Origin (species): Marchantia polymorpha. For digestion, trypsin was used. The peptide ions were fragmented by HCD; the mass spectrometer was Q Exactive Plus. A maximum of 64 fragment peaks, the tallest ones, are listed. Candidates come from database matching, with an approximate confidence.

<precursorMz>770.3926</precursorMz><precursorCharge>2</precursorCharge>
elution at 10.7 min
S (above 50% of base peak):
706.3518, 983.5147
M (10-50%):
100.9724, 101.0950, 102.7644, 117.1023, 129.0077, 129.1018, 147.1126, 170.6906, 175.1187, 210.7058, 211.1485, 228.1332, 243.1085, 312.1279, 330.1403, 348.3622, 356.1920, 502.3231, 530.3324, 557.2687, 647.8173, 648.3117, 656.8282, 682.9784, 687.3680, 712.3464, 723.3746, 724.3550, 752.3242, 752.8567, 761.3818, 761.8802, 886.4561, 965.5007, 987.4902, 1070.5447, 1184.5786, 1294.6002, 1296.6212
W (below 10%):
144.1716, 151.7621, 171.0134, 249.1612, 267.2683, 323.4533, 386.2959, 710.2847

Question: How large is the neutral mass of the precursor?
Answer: Multiplying (m/z − 1.00728) by 2 gives a neutral mass of 1538.771 Da.

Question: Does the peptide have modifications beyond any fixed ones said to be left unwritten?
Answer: No, none.

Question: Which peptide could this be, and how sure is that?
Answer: VQQNSPPSGDSPAKK
How sure: 99%

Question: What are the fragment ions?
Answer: 129.1018 y1-H2O | 147.1126 y1 | 228.1332 b2 | 243.1085 internal-QN | 312.1279 internal-QNS-H2O | 330.1403 internal-QNS | 356.1920 b3 | 530.3324 y5 | 557.2687 b5 | 647.8173 y13-H2O²⁺ | 648.3117 y13-NH3²⁺ | 656.8282 y13²⁺ | 712.3464 y14-NH3²⁺ | 761.3818 precursor-H2O²⁺ | 761.8802 precursor-NH3²⁺ | 886.4561 y9 | 965.5007 y10-H2O | 983.5147 y10 | 1070.5447 y11 | 1184.5786 y12